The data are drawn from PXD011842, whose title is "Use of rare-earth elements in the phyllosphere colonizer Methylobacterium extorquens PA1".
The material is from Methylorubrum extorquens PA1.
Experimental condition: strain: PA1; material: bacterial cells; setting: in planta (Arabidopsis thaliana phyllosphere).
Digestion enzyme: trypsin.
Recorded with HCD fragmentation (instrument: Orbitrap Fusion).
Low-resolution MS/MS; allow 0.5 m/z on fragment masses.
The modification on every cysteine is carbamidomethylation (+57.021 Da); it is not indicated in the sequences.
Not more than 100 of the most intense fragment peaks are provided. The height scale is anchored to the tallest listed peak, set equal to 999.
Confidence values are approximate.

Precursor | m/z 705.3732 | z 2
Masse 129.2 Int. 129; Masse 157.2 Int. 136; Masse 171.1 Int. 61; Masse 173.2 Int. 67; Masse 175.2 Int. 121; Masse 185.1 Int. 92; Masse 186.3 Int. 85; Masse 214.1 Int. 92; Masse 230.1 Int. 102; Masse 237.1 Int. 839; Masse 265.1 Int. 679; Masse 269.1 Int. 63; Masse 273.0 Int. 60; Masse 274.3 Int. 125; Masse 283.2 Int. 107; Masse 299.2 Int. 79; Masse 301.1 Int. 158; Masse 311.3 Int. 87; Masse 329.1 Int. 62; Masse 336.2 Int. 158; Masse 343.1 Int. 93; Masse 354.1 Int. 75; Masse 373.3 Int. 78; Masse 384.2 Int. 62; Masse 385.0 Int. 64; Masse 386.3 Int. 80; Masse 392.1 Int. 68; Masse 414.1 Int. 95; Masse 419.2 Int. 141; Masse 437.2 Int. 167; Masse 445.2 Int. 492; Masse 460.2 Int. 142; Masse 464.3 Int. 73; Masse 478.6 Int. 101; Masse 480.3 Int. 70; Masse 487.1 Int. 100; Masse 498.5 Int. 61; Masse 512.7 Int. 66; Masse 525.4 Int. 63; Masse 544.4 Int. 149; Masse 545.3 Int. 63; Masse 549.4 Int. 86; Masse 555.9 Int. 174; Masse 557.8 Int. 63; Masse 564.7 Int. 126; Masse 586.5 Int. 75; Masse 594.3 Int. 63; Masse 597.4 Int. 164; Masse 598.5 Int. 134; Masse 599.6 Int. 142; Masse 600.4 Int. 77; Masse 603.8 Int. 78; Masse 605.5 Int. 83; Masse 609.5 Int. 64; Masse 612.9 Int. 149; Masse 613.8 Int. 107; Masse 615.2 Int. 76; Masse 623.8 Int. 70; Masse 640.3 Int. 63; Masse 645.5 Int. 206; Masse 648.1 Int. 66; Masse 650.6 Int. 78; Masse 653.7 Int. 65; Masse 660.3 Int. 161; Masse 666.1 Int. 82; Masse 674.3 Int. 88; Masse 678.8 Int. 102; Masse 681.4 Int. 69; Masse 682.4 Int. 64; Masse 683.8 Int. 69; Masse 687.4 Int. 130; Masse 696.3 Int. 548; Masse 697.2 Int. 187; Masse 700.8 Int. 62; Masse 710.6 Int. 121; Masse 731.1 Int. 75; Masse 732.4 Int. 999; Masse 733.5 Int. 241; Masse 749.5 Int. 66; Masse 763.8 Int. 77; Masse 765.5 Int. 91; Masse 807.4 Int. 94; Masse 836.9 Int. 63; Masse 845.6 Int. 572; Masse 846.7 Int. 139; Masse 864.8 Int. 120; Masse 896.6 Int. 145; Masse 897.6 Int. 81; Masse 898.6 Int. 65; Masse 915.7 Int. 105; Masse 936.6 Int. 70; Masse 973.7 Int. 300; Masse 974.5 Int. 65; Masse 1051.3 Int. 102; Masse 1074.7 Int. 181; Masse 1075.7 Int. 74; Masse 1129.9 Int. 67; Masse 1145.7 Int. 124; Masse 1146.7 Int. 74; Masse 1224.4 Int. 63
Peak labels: 175.2 y1 +R, 274.3 y2 +V, 445.2 y4 +GN, 544.4 y5 +V, 645.5 y6 +T, 732.4 y7 +S, 845.6 y8 +L, 973.7 y9 +Q, 1074.7 y10 +T, 1145.7 y11 +A, 265.1 b2 +TY, 336.2 b3 +A, 437.2 b4 +T, 765.5 b7 +QLS, 157.2 y1-H2O, 419.2 b4-H2O, 660.3 b6-H2O, 237.1 a2, 696.3 precursor-H2O^2, 545.3 y5 M+1, 733.5 y7 M+1, 846.7 y8 M+1, 974.5 y9 M+1, 1075.7 y10 M+1, 1146.7 y11 M+1
What it could be:
  TYATQLSTVGNVR, 0.99
Theoretical neutral mass: 1408.7310 Da
Mass error: +0.6 ppm
Bonds covered: 10 of 12